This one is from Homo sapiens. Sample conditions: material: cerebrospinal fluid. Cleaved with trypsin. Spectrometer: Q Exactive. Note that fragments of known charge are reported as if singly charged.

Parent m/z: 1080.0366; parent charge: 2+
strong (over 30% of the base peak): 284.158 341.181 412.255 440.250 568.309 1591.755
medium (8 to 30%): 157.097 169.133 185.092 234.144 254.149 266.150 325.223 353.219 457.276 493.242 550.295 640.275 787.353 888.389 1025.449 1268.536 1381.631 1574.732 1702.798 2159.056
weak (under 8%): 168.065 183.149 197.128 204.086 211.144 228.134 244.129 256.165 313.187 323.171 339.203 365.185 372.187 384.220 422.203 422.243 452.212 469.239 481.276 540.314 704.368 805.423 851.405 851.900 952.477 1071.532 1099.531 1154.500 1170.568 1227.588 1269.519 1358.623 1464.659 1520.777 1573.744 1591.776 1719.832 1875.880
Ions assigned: 234.144 = y2, 640.275 = y6, 787.353 = y7, 888.389 = y8, 1025.449 = y9, 1154.500 = y10, 1268.536 = y11, 1381.631 = y12, 1591.755 = y14, 1719.832 = y15, 1875.880 = y17, 185.092 = b2, 284.158 = b3, 341.181 = b4, 440.250 = b5, 568.309 = b6, 1573.744 = y14-H2O, 1574.732 = y14-NH3, 1702.798 = y15-NH3, 851.405 = y15-H2O^2+, 851.900 = y15-NH3^2+, 266.150 = b3-H2O, 323.171 = b4-H2O, 422.243 = b5-H2O, 550.295 = b6-H2O, 157.097 = a2, 256.165 = a3, 313.187 = a4, 412.255 = a5, 540.314 = a6, 1071.532 = parent-NH3^2+, 2159.056 = parent, 169.133 = int(PV-CO), 183.149 = int(PI-CO), 197.128 = int(PV), 211.144 = int(PI), 228.134 = int(VQ), 254.149 = int(PVG), 339.203 = int(QPI), 353.219 = int(PVGV), 384.220 = int(VGVQ), 481.276 = int(PVGVQ), 704.368 = int(PILNEH)
Match: SPVGVQPILNEHTFCVGM[Oxidation]SK, secure, 99%
Formula: C94H151N25O29S2; Theoretical neutral mass: 2158.0551 Da; Backbone bonds with an ion: 13 of 19; Source protein: Haptoglobin-related protein (HPR, P00739); Residues: 268-287; Neutral mass: 2158.059 Da; Order not fixed by the main ion series: S1-P2, P7-I8, C15-M18, S19-K20